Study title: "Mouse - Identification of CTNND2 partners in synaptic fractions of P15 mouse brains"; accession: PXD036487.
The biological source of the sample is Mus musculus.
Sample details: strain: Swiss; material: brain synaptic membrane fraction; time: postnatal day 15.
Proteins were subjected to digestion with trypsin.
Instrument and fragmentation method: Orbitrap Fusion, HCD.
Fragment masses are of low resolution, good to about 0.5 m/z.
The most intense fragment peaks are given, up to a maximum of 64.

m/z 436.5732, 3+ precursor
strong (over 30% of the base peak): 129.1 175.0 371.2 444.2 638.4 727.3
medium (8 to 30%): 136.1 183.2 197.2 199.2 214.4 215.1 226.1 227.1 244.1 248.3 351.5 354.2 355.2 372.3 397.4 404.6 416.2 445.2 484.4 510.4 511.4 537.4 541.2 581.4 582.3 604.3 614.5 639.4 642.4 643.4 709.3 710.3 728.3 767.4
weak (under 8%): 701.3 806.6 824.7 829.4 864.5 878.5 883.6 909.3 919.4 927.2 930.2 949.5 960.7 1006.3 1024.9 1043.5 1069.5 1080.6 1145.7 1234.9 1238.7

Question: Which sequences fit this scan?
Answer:
* RTGEPEGPLPVR, 0.99

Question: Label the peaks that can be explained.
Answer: 129.1 -> a1 | 175.0 -> y1 | 354.2 -> y3-NH3 | 371.2 -> y3 | 372.3 -> y3 13C | 416.2 -> a4 | 444.2 -> b4 | 445.2 -> b4 13C | 484.4 -> y4 | 541.2 -> b5 | 581.4 -> y5 | 638.4 -> y6 | 639.4 -> y6 13C | 727.3 -> b7 | 728.3 -> b7 13C | 767.4 -> y7 | 864.5 -> y8 | 919.4 -> b9-H2O